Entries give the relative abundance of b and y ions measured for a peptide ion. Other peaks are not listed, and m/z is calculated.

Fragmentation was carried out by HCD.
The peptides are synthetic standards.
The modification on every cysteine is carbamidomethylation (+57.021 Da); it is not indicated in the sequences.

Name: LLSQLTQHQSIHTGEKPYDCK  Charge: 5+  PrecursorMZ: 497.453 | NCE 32
147.113   18 y1, 227.175   30 b2, 307.143   100 y2, 341.647   16 y5²⁺, 412.189   7 y10³⁺, 422.170   10 y3
470.216   3 y7²⁺, 498.726   5 y8²⁺, 549.250   27 y9²⁺, 567.267   34 y14³⁺, 609.953   5 y15³⁺, 617.780   17 y10²⁺
643.635   30 y16³⁺, 674.322   3 y11²⁺, 681.330   68 y17³⁺, 682.286   57 y5, 717.838   15 y12²⁺, 724.016   3 y18³⁺
753.027   18 y19³⁺, 781.867   16 y13²⁺, 810.381   9 y6, 850.396   35 y14²⁺, 914.426   4 y15²⁺, 939.424   5 y7
964.950   9 y16²⁺, 996.445   20 y8, 1021.492   3 y17²⁺, 1097.493   14 y9, 1234.552   4 y10, 1434.668   3 y12

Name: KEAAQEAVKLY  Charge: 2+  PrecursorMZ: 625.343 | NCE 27
182.081   6 y1, 258.145   4 b2, 295.165   30 y2, 329.182   5 b3, 364.682   3 b7²⁺, 423.260   23 y3
478.264   4 b9²⁺, 522.329   4 y4, 528.278   4 b5, 534.806   100 b10²⁺, 593.366   4 y5, 657.320   8 b6
722.408   5 y6, 728.357   22 b7, 827.426   91 b8, 850.467   4 y7, 921.504   4 y8, 955.521   37 b9
992.541   15 y9, 1068.605   2 b10, 1121.584   13 y10

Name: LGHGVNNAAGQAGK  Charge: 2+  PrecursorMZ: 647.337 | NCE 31
147.113   9 y1, 171.113   1 b2, 204.134   23 y2, 275.171   24 y3, 308.172   38 b3, 365.193   15 b4
382.196   4 b8²⁺, 403.230   5 y4, 417.714   4 b9²⁺, 446.225   2 b10²⁺, 460.251   19 y5, 464.262   17 b5
510.254   3 b11²⁺, 531.289   13 y6, 545.773   2 b12²⁺, 562.284   100 y12²⁺, 578.305   5 b6, 590.794   24 y13²⁺
602.326   9 y7, 692.347   5 b7, 716.369   9 y8, 763.385   9 b8, 830.411   32 y9, 834.422   7 b9
891.443   5 b10, 929.480   15 y10, 986.501   63 y11, 1019.502   9 b11, 1090.539   6 b12, 1123.560   1 y12
1147.560   4 b13

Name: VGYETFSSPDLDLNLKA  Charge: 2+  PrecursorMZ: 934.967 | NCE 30
157.097   14 b2, 218.150   81 y2, 320.160   76 b3, 331.234   24 y3, 445.277   64 y4, 449.203   41 b4
499.779   5 y9²⁺, 543.295   5 y10²⁺, 550.251   20 b5, 558.361   60 y5, 673.388   31 y6, 697.319   8 b6
775.391   1 y14²⁺, 784.351   3 b7, 786.472   27 y7, 871.383   3 b8, 901.499   7 y8, 998.552   100 y9
1085.584   54 y10, 1172.616   77 y11, 1196.547   1 b11, 1311.574   2 b12, 1319.684   44 y12, 1420.732   34 y13
1549.774   8 y14

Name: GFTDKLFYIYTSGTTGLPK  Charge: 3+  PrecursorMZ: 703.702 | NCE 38
147.113   13 y1, 205.097   8 b2, 244.166   100 y2, 306.145   6 b3, 357.250   5 y3, 414.271   9 y4
421.172   4 b4, 515.319   10 y5, 549.267   9 b5, 616.366   6 y6, 662.351   21 b6, 673.388   25 y7
760.420   34 y8, 809.419   27 b7, 861.468   28 y9, 972.483   36 b8, 1024.531   13 y10, 1026.538   2 y18²⁺
1085.567   15 b9

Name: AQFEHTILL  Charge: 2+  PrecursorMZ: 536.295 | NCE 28
132.102   53 y1, 200.103   51 b2, 245.186   67 y2, 347.171   3 b3, 357.664   8 b6²⁺, 414.206   8 b7²⁺
470.748   7 b8²⁺, 596.377   6 y5, 613.273   8 b5, 714.321   38 b6, 725.419   4 y6, 827.405   100 b7
872.488   32 y7, 940.489   58 b8

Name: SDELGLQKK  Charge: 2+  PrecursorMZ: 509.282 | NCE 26
147.113   24 y1, 203.066   45 b2, 275.208   11 y2, 332.109   70 b3, 343.732   2 y6²⁺, 403.266   11 y3
408.253   54 y7²⁺, 445.193   12 b4, 465.766   23 y8²⁺, 502.214   8 b5, 516.350   10 y4, 573.372   100 y5
615.298   7 b6, 686.456   46 y6, 743.357   2 b7, 815.499   33 y7, 871.452   2 b8, 930.525   5 y8

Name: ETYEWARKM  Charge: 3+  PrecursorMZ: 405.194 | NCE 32
150.058   15 y1, 253.149   6 y4²⁺, 278.153   11 y2, 346.189   19 y5²⁺, 410.710   10 y6²⁺, 434.254   20 y3
492.242   18 y7²⁺, 505.292   71 y4, 691.371   100 y5, 820.413   44 y6

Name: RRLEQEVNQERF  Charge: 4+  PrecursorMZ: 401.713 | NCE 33
166.086   37 y1, 278.172   22 b4²⁺, 322.187   20 y2, 342.201   46 b5²⁺, 406.722   100 b6²⁺, 451.230   32 y3
456.257   10 b7²⁺, 513.278   15 b8²⁺, 577.307   5 b9²⁺, 579.289   18 y4, 693.331   9 y5